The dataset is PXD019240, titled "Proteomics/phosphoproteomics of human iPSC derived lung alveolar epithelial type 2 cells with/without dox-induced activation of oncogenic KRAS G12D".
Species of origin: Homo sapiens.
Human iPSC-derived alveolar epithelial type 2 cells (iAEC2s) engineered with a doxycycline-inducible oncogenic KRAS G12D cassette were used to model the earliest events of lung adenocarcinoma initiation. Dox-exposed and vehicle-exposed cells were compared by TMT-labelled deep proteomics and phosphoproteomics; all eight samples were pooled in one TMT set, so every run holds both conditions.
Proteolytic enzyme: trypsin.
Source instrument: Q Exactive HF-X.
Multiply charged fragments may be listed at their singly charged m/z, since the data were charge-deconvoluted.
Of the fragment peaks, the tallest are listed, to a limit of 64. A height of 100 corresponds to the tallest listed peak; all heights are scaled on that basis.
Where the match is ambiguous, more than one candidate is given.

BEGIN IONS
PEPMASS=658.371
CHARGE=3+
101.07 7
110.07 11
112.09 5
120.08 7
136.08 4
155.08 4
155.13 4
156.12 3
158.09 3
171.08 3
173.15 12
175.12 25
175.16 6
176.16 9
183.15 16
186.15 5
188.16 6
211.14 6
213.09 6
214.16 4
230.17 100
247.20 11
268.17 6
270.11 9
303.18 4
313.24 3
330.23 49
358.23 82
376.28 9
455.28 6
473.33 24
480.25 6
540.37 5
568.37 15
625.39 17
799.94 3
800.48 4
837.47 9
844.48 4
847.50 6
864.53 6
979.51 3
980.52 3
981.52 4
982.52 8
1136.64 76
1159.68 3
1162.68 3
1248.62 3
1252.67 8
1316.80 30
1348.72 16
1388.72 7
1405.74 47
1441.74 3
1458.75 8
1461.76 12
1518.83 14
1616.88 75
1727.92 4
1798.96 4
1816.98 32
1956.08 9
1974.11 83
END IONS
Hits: {"[TMT6plex]-QPLGPDGSQGFK[TMT6plex]QR": "99%"}
Mods: a TMT 6/10/11-plex tag on the N-terminus and a TMT 6/10/11-plex tag on K12
Elemental formula: C81[13C]8H143N23[15N]2O25
Intensity explained: 58%
Bonds covered: 9 of 13
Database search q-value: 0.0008
Organism: Homo sapiens
Measured neutral mass: 1972.091 Da
Peak assignments: 175.12: y1, 303.18: y2, 864.53: y5, 1136.64: y8, 1348.72: y10, 1405.74: y11, 1518.83: y12, 358.23: b1, 455.28: b2, 568.37: b3, 625.39: b4, 837.47: b6, 981.52: b8, 158.09: y1-NH3, 847.50: y5-NH3, 1388.72: y11-NH3, 799.94: y13-NH3^2+, 330.23: a1, 540.37: a3, 155.08: internal GP, 183.15: internal PL-CO, 211.14: internal PL, 213.09: internal PD, 268.17: internal PLG, 270.11: internal GPD, 480.25: internal PLGPD, 101.07: Q immonium, 112.09: R-NH3 immonium, 120.08: F immonium, 230.17: whole tag